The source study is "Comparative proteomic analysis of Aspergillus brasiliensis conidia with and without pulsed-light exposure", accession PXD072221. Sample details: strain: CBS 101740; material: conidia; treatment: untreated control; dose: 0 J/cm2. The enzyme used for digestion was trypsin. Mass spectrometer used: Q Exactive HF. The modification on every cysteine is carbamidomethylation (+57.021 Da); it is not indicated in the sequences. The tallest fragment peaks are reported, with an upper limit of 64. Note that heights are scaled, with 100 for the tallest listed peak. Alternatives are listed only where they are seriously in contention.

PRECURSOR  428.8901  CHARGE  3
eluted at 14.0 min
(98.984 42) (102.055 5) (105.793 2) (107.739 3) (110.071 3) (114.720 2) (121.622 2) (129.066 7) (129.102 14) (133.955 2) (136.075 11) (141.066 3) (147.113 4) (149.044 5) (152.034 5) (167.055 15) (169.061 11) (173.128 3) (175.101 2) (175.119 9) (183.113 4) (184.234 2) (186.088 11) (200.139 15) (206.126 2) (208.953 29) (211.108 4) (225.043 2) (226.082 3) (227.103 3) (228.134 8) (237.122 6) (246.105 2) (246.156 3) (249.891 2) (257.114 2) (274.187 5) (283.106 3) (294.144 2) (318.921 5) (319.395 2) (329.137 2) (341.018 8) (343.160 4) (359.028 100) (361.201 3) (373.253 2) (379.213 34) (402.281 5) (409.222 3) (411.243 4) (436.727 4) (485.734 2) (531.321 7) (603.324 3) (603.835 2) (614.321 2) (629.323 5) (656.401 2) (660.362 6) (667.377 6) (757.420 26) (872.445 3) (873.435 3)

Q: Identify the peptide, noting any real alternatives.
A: GQNLDPEEVRK (high, 99%)

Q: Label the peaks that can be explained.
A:
y6^2: 379.213
y6: 757.420
y1-18: 129.102
b2: 186.088
b2-17: 169.061
y4: 531.321
y5: 660.362
y3: 402.281
Imm-E: 102.055
y1: 147.113
y7^2: 436.727
int. NLD: 343.160
y7: 872.445
b3-17: 283.106
y10^2: 614.321